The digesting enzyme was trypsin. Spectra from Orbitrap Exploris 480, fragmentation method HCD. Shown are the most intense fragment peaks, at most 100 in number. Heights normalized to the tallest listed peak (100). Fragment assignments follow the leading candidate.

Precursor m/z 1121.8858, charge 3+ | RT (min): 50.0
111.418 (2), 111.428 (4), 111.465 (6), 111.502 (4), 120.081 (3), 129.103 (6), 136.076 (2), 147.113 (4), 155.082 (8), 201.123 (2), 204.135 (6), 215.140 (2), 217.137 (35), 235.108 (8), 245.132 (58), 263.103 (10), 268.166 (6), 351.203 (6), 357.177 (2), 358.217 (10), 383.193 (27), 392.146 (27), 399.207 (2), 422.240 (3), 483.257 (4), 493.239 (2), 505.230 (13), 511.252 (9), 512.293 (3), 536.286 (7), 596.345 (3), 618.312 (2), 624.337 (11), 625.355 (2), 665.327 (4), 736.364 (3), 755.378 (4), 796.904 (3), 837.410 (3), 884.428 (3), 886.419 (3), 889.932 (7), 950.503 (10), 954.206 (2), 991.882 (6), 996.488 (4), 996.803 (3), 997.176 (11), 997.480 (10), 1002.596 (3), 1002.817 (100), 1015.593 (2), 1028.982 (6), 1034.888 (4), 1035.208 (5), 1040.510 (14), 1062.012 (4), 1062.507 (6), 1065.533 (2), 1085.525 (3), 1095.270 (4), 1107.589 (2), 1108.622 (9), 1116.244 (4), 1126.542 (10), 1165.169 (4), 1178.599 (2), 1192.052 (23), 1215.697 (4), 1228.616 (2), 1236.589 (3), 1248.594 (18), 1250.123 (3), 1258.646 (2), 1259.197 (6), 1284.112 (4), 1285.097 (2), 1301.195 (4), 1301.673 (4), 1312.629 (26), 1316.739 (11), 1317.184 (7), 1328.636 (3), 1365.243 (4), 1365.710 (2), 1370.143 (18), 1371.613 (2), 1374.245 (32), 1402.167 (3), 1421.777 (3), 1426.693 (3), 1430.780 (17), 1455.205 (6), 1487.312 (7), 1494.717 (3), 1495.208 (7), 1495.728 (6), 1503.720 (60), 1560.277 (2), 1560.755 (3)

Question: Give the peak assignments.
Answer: 147.113 y1 | 204.135 y2 | 351.203 y3 | 422.240 y4 | 536.286 y5 | 665.327 y6 | 736.364 y7 | 837.410 y8 | 950.503 y9 | 1065.533 y10 | 1178.599 y11 | 796.904 y14^2+ | 889.932 y16^2+ | 996.488 y18^2+ | 1062.012 y19^2+ | 1126.542 y20^2+ | 1192.052 y21^2+ | 1248.594 y22^2+ | 1284.112 y23^2+ | 1312.629 y24^2+ | 1370.143 y25^2+ | 1426.693 y26^2+ | 1455.205 y27^2+ | 1503.720 y28^2+ | 1002.817 y28^3+ | 1560.277 y29^2+ | 1040.510 y29^3+ | 245.132 b2 | 358.217 b3 | 512.293 b5 | 129.103 y1-18 | 1494.717 y28-18^2+ | 1495.208 y28-17^2+ | 217.137 a2 | 155.082 PG internal | 215.140 LT internal | 268.166 IPG internal | 357.177 LDGA internal | 383.193 PGLD internal | 511.252 PGLDGA internal | 120.081 Imm-F | 1062.507 y19^2+ isotope

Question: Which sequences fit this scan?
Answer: MLIPGLDGAIMEMNVGEERELDLTAENAFGK
Probability correct: 99%
Other contenders: none close